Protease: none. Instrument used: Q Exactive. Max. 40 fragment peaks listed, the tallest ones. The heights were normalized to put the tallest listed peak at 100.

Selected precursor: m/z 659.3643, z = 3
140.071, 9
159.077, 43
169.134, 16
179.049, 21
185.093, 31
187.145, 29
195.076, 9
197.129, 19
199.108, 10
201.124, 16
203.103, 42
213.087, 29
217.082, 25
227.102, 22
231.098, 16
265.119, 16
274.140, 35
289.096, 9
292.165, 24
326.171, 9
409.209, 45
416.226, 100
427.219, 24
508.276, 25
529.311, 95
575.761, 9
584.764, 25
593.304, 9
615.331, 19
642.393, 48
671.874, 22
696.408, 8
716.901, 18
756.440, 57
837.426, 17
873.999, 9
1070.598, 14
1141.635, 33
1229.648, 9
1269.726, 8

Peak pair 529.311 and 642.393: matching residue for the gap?
Gap 113.082: leucine or isoleucine (L/I), residue mass 113.084.

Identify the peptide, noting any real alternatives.
#1 ETLTVYKASNLNLIGRPS (99%)

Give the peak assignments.
  416.226 y4
  529.311 y5
  756.440 y7
  642.393 y6
  159.077 internal-AS
  203.103 y2
  1141.635 y11
  185.093 y2-H2O
  213.087 b2-H2O
  292.165 internal-YK
  427.219 b4-H2O
  716.901 y13 2+
  201.124 internal-TV
  231.098 b2
  1070.598 y10
  326.171 b3-H2O
  1269.726 y12

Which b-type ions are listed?
b2.

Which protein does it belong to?
Protein cereblon (Crbn, Q8C7D2, Mus musculus), residues 361 to 378.

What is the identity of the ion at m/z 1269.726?
mz=1269.726; ion=y12; description=the last 12 residues (KASNLNLIGRPS), charge 1+

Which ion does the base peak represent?
The identity of the m/z 416.226 peak is y4: the last 4 residues (GRPS), charge 1+.